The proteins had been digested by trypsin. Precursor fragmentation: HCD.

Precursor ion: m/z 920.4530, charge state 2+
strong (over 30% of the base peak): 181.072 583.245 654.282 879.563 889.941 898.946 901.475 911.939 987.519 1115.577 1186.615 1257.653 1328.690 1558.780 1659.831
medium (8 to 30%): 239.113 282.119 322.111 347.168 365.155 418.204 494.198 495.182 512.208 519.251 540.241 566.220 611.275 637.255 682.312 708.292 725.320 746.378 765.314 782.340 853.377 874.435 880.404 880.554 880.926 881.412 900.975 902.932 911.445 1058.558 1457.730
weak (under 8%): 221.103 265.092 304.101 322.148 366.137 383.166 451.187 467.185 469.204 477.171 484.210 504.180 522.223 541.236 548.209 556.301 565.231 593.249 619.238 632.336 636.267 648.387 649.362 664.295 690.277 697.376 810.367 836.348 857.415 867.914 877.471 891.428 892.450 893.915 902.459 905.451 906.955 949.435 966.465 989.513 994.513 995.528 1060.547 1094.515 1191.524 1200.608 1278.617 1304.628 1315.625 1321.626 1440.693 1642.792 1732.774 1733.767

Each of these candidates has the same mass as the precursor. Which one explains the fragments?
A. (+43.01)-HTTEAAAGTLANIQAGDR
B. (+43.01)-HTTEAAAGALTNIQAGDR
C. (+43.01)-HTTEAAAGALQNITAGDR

(C)
The matched b and y ions number 18 for A, 22 for B and 26 for C.

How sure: firm
Fragment annotation: y3 at 347.168; y4 at 418.204; y5 at 519.251; y6 at 632.336; y7 at 746.378; y8 at 874.435; y9 at 987.519; y10 at 1058.558; y11 at 1115.577; y12 at 1186.615; y13 at 1257.653; y14 at 1328.690; y15 at 1457.730; y16 at 1558.780; y17 at 1659.831; b1 at 181.072; b2 at 282.119; b3 at 383.166; b4 at 512.208; b5 at 583.245; b6 at 654.282; b7 at 725.320; b8 at 782.340; b9 at 853.377; b10 at 966.465; b11 at 1094.515; y8-NH3 at 857.415; y15-NH3 at 1440.693; y17-NH3 at 1642.792; b3-H2O at 365.155; b4-H2O at 494.198; b5-H2O at 565.231; b6-H2O at 636.267; b13-NH3 at 1304.628; parent-H2O^2 at 911.445; parent-NH3^2 at 911.939